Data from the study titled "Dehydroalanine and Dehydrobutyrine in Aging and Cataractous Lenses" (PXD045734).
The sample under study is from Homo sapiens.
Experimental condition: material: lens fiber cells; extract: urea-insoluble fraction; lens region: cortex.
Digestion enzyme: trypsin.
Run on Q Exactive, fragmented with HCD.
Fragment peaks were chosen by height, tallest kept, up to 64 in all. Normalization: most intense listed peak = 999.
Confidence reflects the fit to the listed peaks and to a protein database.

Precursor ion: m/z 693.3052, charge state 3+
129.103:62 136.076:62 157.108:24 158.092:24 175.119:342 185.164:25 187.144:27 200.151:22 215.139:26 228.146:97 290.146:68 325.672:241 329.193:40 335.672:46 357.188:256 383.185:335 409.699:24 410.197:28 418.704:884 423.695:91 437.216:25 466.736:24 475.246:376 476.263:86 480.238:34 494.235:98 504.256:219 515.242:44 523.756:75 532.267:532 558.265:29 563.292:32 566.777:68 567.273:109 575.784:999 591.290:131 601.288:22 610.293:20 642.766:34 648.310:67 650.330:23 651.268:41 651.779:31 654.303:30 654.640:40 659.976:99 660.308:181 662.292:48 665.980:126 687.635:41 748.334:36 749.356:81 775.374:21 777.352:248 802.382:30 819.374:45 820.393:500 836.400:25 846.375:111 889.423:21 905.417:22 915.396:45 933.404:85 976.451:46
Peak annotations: y1-H2O+ 157.11, y1-NH3+ 158.09, y1+ 175.12, a2+ 200.15, b2+ 228.15, y2+ 290.15, y5++ 325.67, a3+ 329.19, b3+ 357.19, y6++ 383.19, y7-H2O++ 409.70, y7++ 418.70, y3+ 437.22, y8-NH3++ 466.74, y8++ 475.25, a4+ 476.26, y4+ 494.24, b4+ 504.26, y9-NH3++ 523.76, y9++ 532.27, a5+ 563.29, y10-H2O++ 566.78, y10-NH3++ 567.27, y10++ 575.78, b5+ 591.29, y11-NH3++ 642.77, b6+ 648.31, y5+ 650.33, precursor-NH3+++ 687.64, y6-NH3+ 748.33, a7+ 749.36, b7+ 777.35, y7-NH3+ 819.37, y7+ 836.40
Sequences that fit:
1. RAEFSGEC(+47.98)SNLADRGFDR - strong
Elemental formula: C83H128N28O33S
Explained intensity: 74%
Bonds covered: 16 of 17
Protein match: Beta-crystallin B1 (CRYBB1, P53674)
Position in protein: 73-90
Species: Homo sapiens
Observed mass: 2076.894 Da